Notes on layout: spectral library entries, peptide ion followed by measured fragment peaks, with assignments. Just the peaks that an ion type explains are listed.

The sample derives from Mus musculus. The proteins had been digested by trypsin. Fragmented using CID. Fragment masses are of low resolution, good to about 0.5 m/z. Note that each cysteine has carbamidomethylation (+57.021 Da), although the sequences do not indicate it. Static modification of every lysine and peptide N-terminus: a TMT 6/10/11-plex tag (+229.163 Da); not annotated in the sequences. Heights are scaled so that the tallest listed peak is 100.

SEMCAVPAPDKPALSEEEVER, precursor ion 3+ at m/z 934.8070
<pre>
(1288.45,12) "b10 isotope"
(1287.52,22) "b10"
(1200.77,5) "b18++"
(1159.43,5) "y10 isotope"
(1158.52,11) "y10"
(1113.58,3) "y18++"
(1076.47,3) "b8 isotope"
(1075.58,5) "b8"
(1033.45,3) "y17++"
(948.79,39) "y15++"
(908.40,13) "b6 isotope"
(907.37,35) "b6"
(899.95,6) "y14++"
(864.71,25) "y13++"
(823.14,14) "b11++"
(809.30,3) "b5 isotope"
(808.33,11) "b5"
(758.70,100) "y11++"
(661.34,4) "y5"
(532.19,3) "y4"
(403.24,3) "y3"
</pre>
Confidence in the match: 99%

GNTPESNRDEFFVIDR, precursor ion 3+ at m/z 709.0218
<pre>
(976.36,100) "b15++"
(925.37,7) "y7"
(862.10,16) "b13++"
(812.70,18) "y13++ or b12++"
(738.85,5) "b11++"
(729.41,5) "b5 isotope"
(728.36,16) "b5"
(703.32,50) "precursor-H2O+++"
(699.55,34) "y11++"
(690.33,12) "y11-H2O++"
(665.30,12) "b10++"
(649.29,5) "y5"
(601.09,17) "b9++"
(543.30,4) "b8++"
(502.28,9) "y4 or b3"
</pre>
Confidence in the match: 99%